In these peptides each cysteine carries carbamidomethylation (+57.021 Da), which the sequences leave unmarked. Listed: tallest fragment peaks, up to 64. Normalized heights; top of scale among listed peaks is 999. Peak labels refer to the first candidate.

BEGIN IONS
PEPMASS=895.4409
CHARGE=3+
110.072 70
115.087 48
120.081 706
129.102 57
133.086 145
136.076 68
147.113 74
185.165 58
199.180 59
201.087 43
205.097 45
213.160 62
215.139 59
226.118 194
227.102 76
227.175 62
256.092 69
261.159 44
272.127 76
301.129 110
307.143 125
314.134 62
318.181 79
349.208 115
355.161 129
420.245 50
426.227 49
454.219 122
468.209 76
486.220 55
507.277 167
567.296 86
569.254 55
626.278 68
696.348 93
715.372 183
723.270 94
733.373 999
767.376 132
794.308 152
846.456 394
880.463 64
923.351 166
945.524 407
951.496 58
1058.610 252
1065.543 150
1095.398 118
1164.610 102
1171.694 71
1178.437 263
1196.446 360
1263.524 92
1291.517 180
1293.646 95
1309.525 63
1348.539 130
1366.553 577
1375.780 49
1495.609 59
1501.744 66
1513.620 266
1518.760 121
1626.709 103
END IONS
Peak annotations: 110.072: imm H; 120.081: imm F; 129.102: y1-H2O; 136.076: imm Y; 147.113: y1; 185.165: int(IV-CO); 199.180: int(LI-CO); 201.087: int(AE); 205.097: int(GF); 213.160: int(IV); 215.139: int(TL); 227.102: int(PE); 227.175: int(LI); 261.159: int(FL); 301.129: b2; 314.134: int(PES); 318.181: int(LGF); 349.208: y3; 420.245: y4; 486.220: int(PESAT); 507.277: y5; 723.270: b6; 733.373: y7; 794.308: b7; 846.456: y8; 923.351: b8; 945.524: y9; 1058.610: y10; 1095.398: b10; 1171.694: y11; 1178.437: b11-H2O; 1196.446: b11; 1291.517: b12-H2O; 1309.525: b12; 1348.539: b13-H2O; 1366.553: b13; 1375.780: y13; 1495.609: b14-H2O; 1513.620: b14; 1626.709: b15
Peptide call: HYSN(+0.98)GYAEGDTLGFLIVLPESATTK
Reliability: very likely, 90%
Other possibilities: none found
PTMs: deamidation on N4; Chemical formula: C121H182N28O41; Intensity explained: 74%; Cleavages seen: 17 of 24; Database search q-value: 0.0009; Precursor neutral mass: 2683.301 Da; Residues whose order the peaks leave open: H1-Y2, S3-Y6, G9-D10, P19-E20

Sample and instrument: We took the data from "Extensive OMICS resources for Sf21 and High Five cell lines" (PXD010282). The study covers Spodoptera frugiperda and Trichoplusia ni. Conditions of this sample: strain: Sf21; material: cells; extract: tryptic peptides, high pH reversed-phase prefractionated; method: MaxQuant Andromeda peak list, HCD FTMS. The peptides come from proteins digested with trypsin. Fragments with a clear isotope pattern were recalculated as singly charged ions.